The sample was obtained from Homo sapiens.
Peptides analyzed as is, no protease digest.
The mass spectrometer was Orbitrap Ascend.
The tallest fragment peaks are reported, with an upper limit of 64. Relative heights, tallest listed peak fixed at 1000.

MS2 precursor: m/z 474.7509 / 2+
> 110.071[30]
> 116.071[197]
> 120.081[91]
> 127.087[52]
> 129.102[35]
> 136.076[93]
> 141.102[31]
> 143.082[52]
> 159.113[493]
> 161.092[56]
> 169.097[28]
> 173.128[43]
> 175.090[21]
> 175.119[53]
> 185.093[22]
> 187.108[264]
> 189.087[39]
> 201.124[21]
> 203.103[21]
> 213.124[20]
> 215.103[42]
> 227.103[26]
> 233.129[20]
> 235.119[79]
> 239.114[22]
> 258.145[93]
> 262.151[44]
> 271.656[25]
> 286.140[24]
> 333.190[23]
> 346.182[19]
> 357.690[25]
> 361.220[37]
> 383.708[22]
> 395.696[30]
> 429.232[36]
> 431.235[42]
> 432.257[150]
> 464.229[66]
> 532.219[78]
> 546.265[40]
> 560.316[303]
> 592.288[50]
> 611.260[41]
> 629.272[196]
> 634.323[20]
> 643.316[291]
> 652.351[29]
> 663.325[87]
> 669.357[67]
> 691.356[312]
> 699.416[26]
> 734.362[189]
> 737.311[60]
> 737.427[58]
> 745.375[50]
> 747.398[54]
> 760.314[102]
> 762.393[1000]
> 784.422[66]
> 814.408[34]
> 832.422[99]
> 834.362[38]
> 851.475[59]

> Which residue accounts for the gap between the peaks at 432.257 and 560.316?
Between the peaks lies a gap of 128.059, matching glutamine (Q), for which the residue mass is 128.059.

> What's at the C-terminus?
Arginine (R).

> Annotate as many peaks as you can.
175.119 y1; 262.151 y2; 361.220 y3; 432.257 y4; 560.316 y5; 691.356 y6; 346.182 y6 2+; 762.393 y7; 431.235 y8 2+; 187.108 b2; 258.145 b3; 271.656 y5-H2O 2+; 169.097 b2-H2O; 159.113 a2

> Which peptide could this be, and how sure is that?
  SVAMQAVSR, very high, 99%